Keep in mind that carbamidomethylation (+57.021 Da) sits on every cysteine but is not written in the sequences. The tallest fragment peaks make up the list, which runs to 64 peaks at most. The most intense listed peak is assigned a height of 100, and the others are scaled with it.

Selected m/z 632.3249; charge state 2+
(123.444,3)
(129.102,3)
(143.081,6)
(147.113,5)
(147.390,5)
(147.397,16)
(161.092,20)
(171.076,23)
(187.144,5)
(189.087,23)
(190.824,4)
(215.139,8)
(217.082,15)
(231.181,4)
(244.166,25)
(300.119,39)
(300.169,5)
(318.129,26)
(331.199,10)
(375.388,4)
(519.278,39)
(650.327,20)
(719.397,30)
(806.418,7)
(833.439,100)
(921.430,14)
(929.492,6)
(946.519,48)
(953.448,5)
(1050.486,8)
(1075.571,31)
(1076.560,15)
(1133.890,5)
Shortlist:
  TSELNSITSSPK (prob. 0.99)
Chemical formula: C52H90N14O22 | Share of listed intensity explained: 79% | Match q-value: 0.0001 | From protein: Probable serine/threonine-protein kinase DDB_G0282963 isoform X7 (LOC113493021, A0A7E5VEB3) | Residues the ladder does not order: T1-S2, S6-I7, T8-S9
Explained peaks: y1-H2O 129.102 | y1 147.113 | a2 161.092 | b2-H2O 171.076 | int(IT-CO) 187.144 | b2 189.087 | int(IT) 215.139 | int(SE) 217.082 | y2 244.166 | b3-H2O 300.119 | b3 318.129 | y3 331.199 | y5 519.278 | y7 719.397 | y8 833.439 | y9-NH3 929.492 | y9 946.519 | y10 1075.571

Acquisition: Organisms in this study: Spodoptera frugiperda and Trichoplusia ni. Experimental condition: strain: High Five; material: cells; extract: tryptic peptides, high pH reversed-phase prefractionated; method: MaxQuant Andromeda peak list, HCD FTMS. Cleaved with trypsin. The software merged each recognised isotope cluster into one peak at charge 1.